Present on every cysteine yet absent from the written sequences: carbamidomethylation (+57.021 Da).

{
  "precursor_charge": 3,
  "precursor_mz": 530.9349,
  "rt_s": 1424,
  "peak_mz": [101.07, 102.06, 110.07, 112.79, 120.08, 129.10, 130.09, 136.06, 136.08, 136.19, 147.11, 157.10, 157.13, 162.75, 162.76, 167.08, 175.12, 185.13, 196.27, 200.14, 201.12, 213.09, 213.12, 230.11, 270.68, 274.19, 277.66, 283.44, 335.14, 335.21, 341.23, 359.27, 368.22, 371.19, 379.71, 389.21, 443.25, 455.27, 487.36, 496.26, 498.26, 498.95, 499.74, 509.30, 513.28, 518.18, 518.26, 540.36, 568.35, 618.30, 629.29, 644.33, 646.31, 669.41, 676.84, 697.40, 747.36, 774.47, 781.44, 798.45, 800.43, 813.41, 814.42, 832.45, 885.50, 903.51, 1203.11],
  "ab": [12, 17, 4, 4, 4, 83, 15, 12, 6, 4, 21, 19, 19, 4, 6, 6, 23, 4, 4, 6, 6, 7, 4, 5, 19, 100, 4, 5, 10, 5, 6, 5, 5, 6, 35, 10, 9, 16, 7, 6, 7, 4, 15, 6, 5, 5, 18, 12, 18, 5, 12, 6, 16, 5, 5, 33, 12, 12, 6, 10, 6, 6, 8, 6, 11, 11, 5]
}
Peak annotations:
| m/z | ion |
|---|---|
| 274.19 | y2 |
| 697.40 | b6 |
| 175.12 | y1 |
| 157.13 | a2 |
| 568.35 | b5 |
| 518.26 | y4 |
| 102.06 | imm. E |
| 455.27 | b4 |
| 646.31 | y5 |
| 747.36 | y6 |
| 540.36 | a5 |
| 629.29 | y5-NH3 |
| 101.07 | imm. Q |
| 389.21 | y3 |
| 341.23 | b3 |
| 669.41 | a6 |
| 513.28 | int. RNIE |
| 185.13 | b2 |
Proposed sequence: AIRNIEM(ox)TQEDVR 0.99
Elemental formula: C64H111N21O24S
Matched intensity: 42%
Bonds covered: 11 of 12
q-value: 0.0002
Protein: U5 small nuclear ribonucleoprotein 200 kDa helicase (SNRNP200, O75643)
Organism: Homo sapiens
Neutral mass: 1589.783 Da
Residues the ladder does not order: A1-I2

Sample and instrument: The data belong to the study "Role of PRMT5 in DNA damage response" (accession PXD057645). Source organism: Homo sapiens. Experimental condition: treatment: untreated. The digesting enzyme was trypsin. MS2 spectra: HCD, acquired on Orbitrap Exploris 240.